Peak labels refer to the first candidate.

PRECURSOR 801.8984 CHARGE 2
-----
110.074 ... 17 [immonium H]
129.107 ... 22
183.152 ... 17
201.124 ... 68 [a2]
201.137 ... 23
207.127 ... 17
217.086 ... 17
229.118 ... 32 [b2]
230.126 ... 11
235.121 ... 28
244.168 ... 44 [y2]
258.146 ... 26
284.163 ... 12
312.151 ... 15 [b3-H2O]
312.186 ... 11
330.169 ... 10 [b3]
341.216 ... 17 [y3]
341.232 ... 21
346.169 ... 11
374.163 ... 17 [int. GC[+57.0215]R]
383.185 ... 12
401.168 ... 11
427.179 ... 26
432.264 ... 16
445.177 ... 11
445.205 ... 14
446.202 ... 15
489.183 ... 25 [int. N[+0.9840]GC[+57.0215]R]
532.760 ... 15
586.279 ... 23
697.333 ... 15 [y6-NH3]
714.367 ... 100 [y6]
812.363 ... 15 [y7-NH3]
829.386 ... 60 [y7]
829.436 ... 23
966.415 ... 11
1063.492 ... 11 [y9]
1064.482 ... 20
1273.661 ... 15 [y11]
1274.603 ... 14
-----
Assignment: DITPLPHN[+0.9840]GC[+57.0215]RPPK (prob. 99%)
Formula: C69H111N21O21S
Calculated monoisotopic mass: 1601.7984 Da
Precursor mass error: -10.1 ppm
Share of listed intensity explained: 52%
Source protein: Small ribosomal subunit protein uS11 (rpsK, P56018)
Protein positions: 114-127
Organism: Helicobacter pylori
Neutral mass: 1601.782 Da
Residues whose order the peaks leave open: D1-I2, P4-L5, P6-H7, G9-R11, P13-K14

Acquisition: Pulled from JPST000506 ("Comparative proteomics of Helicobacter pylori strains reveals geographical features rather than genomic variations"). Experimental condition: organism: Helicobacter pylori. Digestion was done with trypsin.